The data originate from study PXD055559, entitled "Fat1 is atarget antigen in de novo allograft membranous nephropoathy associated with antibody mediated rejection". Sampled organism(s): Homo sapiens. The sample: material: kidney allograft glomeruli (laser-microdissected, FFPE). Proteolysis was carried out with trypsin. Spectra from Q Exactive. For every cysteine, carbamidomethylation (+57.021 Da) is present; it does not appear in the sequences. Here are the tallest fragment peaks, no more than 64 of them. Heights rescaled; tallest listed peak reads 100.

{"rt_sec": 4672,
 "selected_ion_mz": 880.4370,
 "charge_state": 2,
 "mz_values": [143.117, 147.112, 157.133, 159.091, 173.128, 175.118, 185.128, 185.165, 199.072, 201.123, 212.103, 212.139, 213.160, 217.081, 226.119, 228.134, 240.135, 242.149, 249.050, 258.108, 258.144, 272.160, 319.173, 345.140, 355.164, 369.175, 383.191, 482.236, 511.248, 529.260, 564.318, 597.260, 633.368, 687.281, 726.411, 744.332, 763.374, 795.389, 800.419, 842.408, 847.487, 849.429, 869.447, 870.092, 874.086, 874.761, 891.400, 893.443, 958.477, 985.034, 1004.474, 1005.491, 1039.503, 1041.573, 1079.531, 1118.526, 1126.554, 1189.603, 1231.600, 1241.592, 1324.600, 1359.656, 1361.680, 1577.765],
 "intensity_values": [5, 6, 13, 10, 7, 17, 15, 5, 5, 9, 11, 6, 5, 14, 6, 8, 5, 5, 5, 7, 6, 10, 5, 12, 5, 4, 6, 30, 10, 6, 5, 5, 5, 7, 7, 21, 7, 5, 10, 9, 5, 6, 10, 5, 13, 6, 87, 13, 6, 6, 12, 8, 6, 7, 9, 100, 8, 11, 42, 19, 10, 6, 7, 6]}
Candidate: ALSEQINIFFDYSGR
Probability: 0.99
PTMs: none
Chemical formula: C80H118N20O25
Monoisotopic mass: 1758.8577 Da
Precursor error: +1.0 ppm
Intensity explained: 61%
Source protein: Cytoplasmic dynein 1 intermediate chain 2 (DYNC1I2, Q13409)
Taxon: Homo sapiens
Measured neutral mass: 1758.859 Da
Order not shown by the fragments: A1-L2, S13-G14
Annotated peaks: a2 = 157.133, internal-LS-CO = 173.128, y1 = 175.118, b2 = 185.128, internal-SE-H2O = 199.072, internal-LS = 201.123, internal-SE = 217.081, internal-IN = 228.134, internal-QI = 242.149, internal-EQ = 258.108, b3 = 272.160, y3 = 319.173, internal-SEQ = 345.140, b4-H2O = 383.191, y4 = 482.236, b5-H2O = 511.248, b5 = 529.260, y5 = 597.260, y6 = 744.332, y7 = 891.400, y8 = 1004.474, y9 = 1118.526, y10 = 1231.600, y11 = 1359.656